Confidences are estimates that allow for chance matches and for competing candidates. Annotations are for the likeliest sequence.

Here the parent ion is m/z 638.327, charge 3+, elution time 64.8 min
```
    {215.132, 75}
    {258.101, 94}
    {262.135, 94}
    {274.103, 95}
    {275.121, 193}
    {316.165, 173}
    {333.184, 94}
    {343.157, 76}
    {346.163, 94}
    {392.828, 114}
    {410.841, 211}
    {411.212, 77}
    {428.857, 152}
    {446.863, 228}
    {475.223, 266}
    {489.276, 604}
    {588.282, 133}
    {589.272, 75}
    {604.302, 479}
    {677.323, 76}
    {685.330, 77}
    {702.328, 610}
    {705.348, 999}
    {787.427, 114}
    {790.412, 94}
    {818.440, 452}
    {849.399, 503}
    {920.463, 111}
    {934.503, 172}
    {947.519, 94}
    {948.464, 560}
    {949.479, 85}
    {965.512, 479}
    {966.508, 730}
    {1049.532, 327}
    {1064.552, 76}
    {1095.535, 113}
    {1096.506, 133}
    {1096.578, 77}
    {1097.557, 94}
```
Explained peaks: 333.18: y_3, 489.28: y_5, 604.30: y_6, 705.35: y_7, 818.44: y_8, 965.51: y_9, 275.12: b_2, 346.16: b_3, 588.28: b_5, 702.33: b_6, 849.40: b_7, 948.46: b_8, 1095.54: b_9, 316.17: y_3-NH3, 343.16: b_6-NH3++, 920.46: a_8, 274.10: int TDG
Rank 1: HHAELNFVFITDGVTGR
How sure: 99%
Modified residues: none | Formula: C86H129N25O25 | Bonds covered: 11 of 16 | Organism: Oncorhynchus mykiss | Residues whose order the peaks leave open: E4-L5, G13-V14, T15-R17

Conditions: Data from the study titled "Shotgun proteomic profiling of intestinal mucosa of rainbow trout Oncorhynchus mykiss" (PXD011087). The origin of the sample is Oncorhynchus mykiss. Conditions of this sample: material: posterior intestinal mucosa; treatment: mock exposure (sterile tryptic soya broth); time: 3 days post exposure; extract: FASP tryptic digest. The peptides result from digestion with trypsin. These spectra were measured on TripleTOF 5600.